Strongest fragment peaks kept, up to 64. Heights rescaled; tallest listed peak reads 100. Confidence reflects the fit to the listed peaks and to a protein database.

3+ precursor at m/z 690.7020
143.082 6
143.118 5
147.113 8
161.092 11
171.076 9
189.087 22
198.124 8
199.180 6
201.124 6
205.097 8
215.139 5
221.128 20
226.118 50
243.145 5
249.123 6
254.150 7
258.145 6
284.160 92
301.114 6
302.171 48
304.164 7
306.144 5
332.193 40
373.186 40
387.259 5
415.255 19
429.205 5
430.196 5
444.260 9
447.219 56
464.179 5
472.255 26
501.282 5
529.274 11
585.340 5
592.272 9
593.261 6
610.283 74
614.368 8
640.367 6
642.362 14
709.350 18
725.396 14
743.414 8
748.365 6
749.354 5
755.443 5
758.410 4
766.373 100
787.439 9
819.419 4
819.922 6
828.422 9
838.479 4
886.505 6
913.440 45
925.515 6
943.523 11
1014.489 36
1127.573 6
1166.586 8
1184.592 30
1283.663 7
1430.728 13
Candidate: STILPQFVGLTFGVYN(deam)GQK, 99%
Monoisotopic mass: 2069.0833 Da; Cleavages seen: 15 of 18; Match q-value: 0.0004; Measured neutral mass: 2069.084 Da; Residues whose order the peaks leave open: S1-T2, P5-Q6, G17-Q18
Assigned peaks:
143.082 6 unknown
143.118 5 unknown
147.113 8 y1
161.092 11 a2
171.076 9 b2-H2O
189.087 22 b2
198.124 8 PQ-CO internal
199.180 6 unknown
201.124 6 unknown
205.097 8 FG internal
215.139 5 TI internal
221.128 20 TF-CO internal
226.118 50 PQ internal
243.145 5 unknown
249.123 6 TF internal
254.150 7 unknown
258.145 6 y2-NH3
284.160 92 b3-H2O
301.114 6 N(deam)GQ internal
302.171 48 b3
304.164 7 FVG internal
306.144 5 TFG internal
332.193 40 y3
373.186 40 PQF internal
387.259 5 a4
415.255 19 b4
429.205 5 y4-H2O
430.196 5 y4-NH3
444.260 9 unknown
447.219 56 y4
464.179 5 YN(deam)GQ internal
472.255 26 PQFV internal
501.282 5 unknown
529.274 11 PQFVG internal
585.340 5 unknown
592.272 9 unknown
593.261 6 y5-NH3
610.283 74 y5
614.368 8 unknown
640.367 6 b6
642.362 14 PQFVGL internal
709.350 18 y6
725.396 14 unknown
743.414 8 unknown
748.365 6 unknown
749.354 5 unknown
755.443 5 unknown
758.410 4 unknown
766.373 100 y7
787.439 9 b7
819.419 4 y15-H2O^2
819.922 6 y15-H2O^2 iso1
828.422 9 y15^2
838.479 4 unknown
886.505 6 b8
913.440 45 y8
925.515 6 b9-H2O
943.523 11 b9
1014.489 36 y9
1127.573 6 y10
1166.586 8 y11-H2O
1184.592 30 y11
1283.663 7 y12
1430.728 13 y13

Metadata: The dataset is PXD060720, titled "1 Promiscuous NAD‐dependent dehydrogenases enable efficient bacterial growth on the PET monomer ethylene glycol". Sample origin: Paracoccus denitrificans SD1. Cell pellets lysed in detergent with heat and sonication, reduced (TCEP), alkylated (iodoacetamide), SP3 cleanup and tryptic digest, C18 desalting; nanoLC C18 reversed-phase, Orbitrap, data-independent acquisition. Experimental condition: material: cells. The enzyme used for digestion was trypsin. Fragmentation: HCD; instrument: Orbitrap Exploris 480.